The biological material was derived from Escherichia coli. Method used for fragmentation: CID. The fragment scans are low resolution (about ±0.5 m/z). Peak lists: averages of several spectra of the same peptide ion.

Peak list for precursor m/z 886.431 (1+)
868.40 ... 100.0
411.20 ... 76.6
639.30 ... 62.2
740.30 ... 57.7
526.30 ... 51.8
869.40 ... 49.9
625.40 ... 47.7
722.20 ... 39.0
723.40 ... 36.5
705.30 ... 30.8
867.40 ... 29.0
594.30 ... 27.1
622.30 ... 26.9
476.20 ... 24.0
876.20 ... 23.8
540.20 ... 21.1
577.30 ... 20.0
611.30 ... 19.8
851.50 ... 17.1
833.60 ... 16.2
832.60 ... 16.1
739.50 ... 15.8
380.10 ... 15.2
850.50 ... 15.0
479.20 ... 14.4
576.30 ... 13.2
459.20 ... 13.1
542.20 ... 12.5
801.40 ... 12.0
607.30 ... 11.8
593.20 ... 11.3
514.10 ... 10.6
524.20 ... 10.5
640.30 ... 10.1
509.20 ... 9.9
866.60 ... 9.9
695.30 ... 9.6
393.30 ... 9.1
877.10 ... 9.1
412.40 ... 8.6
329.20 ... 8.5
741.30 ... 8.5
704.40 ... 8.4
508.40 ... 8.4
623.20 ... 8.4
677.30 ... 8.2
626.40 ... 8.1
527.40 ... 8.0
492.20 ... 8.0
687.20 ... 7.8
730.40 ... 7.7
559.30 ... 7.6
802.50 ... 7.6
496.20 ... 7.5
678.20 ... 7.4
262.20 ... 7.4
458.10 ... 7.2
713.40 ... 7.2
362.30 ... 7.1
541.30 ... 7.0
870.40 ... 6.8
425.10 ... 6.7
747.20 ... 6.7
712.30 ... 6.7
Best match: FNVDYTK (confidence 99%)
Backbone bonds with an ion: 5 of 6; Protein match: LPS-assembly protein LptD (lptD, P31554); Organism: Escherichia coli
Explained peaks:
868.40 ... 100.0 = prec-H2O
411.20 ... 76.6 = y3
639.30 ... 62.2 = b5
740.30 ... 57.7 = b6
526.30 ... 51.8 = y4
869.40 ... 49.9 = none
625.40 ... 47.7 = y5
722.20 ... 39.0 = b6-H2O
723.40 ... 36.5 = none
705.30 ... 30.8 = none
867.40 ... 29.0 = none
594.30 ... 27.1 = none
622.30 ... 26.9 = none
476.20 ... 24.0 = b4
876.20 ... 23.8 = none
540.20 ... 21.1 = none
577.30 ... 20.0 = none
611.30 ... 19.8 = a5
851.50 ... 17.1 = none
833.60 ... 16.2 = none
832.60 ... 16.1 = none
739.50 ... 15.8 = none
380.10 ... 15.2 = none
850.50 ... 15.0 = none
479.20 ... 14.4 = none
576.30 ... 13.2 = none
459.20 ... 13.1 = none
542.20 ... 12.5 = none
801.40 ... 12.0 = none
607.30 ... 11.8 = y5-H2O
593.20 ... 11.3 = none
514.10 ... 10.6 = none
524.20 ... 10.5 = none
640.30 ... 10.1 = b5 M+1
509.20 ... 9.9 = none
866.60 ... 9.9 = none
695.30 ... 9.6 = none
393.30 ... 9.1 = none
877.10 ... 9.1 = none
412.40 ... 8.6 = y3 M+1
329.20 ... 8.5 = none
741.30 ... 8.5 = b6 M+1
704.40 ... 8.4 = none
508.40 ... 8.4 = none
623.20 ... 8.4 = none
677.30 ... 8.2 = none
626.40 ... 8.1 = y5 M+1
527.40 ... 8.0 = y4 M+1
492.20 ... 8.0 = none
687.20 ... 7.8 = none
730.40 ... 7.7 = none
559.30 ... 7.6 = none
802.50 ... 7.6 = none
496.20 ... 7.5 = none
678.20 ... 7.4 = none
262.20 ... 7.4 = none
458.10 ... 7.2 = none
713.40 ... 7.2 = none
362.30 ... 7.1 = none
541.30 ... 7.0 = none
870.40 ... 6.8 = none
425.10 ... 6.7 = none
747.20 ... 6.7 = none
712.30 ... 6.7 = none